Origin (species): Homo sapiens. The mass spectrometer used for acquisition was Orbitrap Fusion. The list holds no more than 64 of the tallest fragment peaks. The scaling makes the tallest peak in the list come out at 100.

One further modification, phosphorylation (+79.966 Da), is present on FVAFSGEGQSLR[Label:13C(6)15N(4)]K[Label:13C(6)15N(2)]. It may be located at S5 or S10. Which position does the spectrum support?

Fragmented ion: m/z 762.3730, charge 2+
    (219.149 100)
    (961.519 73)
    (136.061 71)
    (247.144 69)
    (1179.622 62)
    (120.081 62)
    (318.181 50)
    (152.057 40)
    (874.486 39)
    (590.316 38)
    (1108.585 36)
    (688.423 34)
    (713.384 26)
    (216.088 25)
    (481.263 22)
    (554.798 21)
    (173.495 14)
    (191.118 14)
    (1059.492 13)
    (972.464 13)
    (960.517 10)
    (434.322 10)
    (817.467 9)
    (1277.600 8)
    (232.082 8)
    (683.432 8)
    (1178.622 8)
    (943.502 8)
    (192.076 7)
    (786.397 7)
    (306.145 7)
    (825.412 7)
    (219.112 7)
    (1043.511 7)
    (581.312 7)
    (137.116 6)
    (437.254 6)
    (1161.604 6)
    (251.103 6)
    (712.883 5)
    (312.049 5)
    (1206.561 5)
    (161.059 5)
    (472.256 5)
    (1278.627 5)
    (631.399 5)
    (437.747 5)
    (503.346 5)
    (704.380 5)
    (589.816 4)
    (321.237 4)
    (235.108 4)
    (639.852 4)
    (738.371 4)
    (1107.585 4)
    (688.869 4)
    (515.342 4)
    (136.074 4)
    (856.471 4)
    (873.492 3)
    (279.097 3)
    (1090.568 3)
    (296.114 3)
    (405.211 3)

Assigned site S10: FVAFSGEGQS[Phospho]LR[Label:13C(6)15N(4)]K[Label:13C(6)15N(2)]. S10 accounts for y6 at 786.397 and y8 at 972.464, which S5 cannot do.

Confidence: very high
Peak assignments: 219.149 is a2, 961.519 is y9-H3PO4, 247.144 is b2, 1179.622 is y11-H3PO4, 120.081 is Imm-F, 318.181 is b3, 874.486 is y8-H3PO4, 590.316 is y11-H3PO4(2+), 1108.585 is y10-H3PO4, 688.423 is y6-H3PO4, 713.384 is precursor-H3PO4(2+), 481.263 is y9-H3PO4(2+), 554.798 is y10-H3PO4(2+), 191.118 is internal AF-CO, 1059.492 is y9, 972.464 is y8, 434.322 is y3, 817.467 is y7-H3PO4, 1277.600 is y11, 786.397 is y6, 306.145 is internal AFS, 219.112 is internal AF, 137.116 is y1-H2O, 1206.561 is y10, 631.399 is y5-H3PO4, 437.747 is y8-H3PO4(2+), 503.346 is y4-H3PO4, 321.237 is y2, 235.108 is internal FS, 639.852 is y12-H3PO4(2+), 405.211 is internal VAFS